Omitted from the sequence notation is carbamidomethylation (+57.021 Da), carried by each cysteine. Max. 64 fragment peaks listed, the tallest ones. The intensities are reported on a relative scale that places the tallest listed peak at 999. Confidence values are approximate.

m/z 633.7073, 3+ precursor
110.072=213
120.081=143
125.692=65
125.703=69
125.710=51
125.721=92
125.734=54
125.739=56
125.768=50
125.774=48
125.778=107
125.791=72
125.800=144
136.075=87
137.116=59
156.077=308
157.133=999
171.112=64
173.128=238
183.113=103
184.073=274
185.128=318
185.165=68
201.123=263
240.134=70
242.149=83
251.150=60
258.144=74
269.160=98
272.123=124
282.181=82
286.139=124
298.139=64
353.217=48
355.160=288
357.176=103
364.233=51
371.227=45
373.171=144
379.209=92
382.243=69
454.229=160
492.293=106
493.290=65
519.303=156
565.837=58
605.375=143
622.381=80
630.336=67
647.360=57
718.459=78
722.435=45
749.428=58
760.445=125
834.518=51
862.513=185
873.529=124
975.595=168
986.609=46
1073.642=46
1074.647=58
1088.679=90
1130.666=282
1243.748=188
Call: ALGDVTVLGSLLLQHLLH, probability 0.99
Calculated monoisotopic mass: 1898.0989 Da; Explained intensity: 64%
Fragment annotation:
- y1, 156.077
- y2, 269.160
- y3, 382.243
- y4, 519.303
- y5, 647.360
- y6, 760.445
- y7, 873.529
- y8, 986.609
- y9, 1073.642
- y10, 1130.666
- y10++, 565.837
- y11, 1243.748
- y11++, 622.381
- y13++, 722.435
- b2, 185.128
- b3, 242.149
- b4, 357.176
- y2-H2O, 251.150
- y3-H2O, 364.233
- y5-NH3, 630.336
- a2, 157.133
- internal LG, 171.112
- internal VT-CO, 173.128
- internal VT-H2O, 183.113
- internal VT, 201.123
- internal LGS-H2O, 240.134
- internal LGS, 258.144
- internal GDV, 272.123
- internal LGD, 286.139
- internal TVLG, 371.227
- internal GDVT, 373.171
- internal LQH, 379.209
- internal LLQH, 492.293
- H immonium, 110.072
- y9 iso1, 1074.647

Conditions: Sample origin: Homo sapiens. Sample details: material: Burkitt lymphoma cells; extract: whole proteome; method: Q Exactive LC-MS/MS. Fragmentation by HCD.